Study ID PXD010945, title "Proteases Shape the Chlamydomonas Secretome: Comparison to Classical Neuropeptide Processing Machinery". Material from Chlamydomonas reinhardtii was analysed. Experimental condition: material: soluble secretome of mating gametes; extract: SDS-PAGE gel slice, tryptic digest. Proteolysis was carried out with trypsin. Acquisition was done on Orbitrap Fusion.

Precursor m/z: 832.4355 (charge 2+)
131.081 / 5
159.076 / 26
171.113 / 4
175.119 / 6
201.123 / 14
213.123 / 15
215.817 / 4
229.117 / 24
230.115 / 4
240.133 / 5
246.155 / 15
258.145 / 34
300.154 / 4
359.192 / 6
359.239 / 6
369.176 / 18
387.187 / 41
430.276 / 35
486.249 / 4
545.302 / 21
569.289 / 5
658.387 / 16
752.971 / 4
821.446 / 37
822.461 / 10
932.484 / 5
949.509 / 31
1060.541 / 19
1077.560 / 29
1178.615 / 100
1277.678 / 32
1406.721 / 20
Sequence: SAVEVTQQYLDAIAR
Probability: 99%
Modifications: none; Species: Chlamydomonas reinhardtii; Neutral mass: 1662.856 Da; Order taken from the database: S1-A2
Fragment ions: y1 175.119 | y2 246.155 | y3 359.239 | y4 430.276 | y5 545.302 | y6 658.387 | y7 821.446 | y8 949.509 | y9 1077.560 | y10 1178.615 | y11 1277.678 | y12 1406.721 | b2 159.076 | b3 258.145 | b4 387.187 | b5 486.249 | y8-NH3 932.484 | y9-NH3 1060.541 | b3-H2O 240.133 | b4-H2O 369.176 | b6-H2O 569.289 | a2 131.081 | a4 359.192 | internal AV 171.113 | internal VT 201.123 | internal VE 229.117 | internal AVE 300.154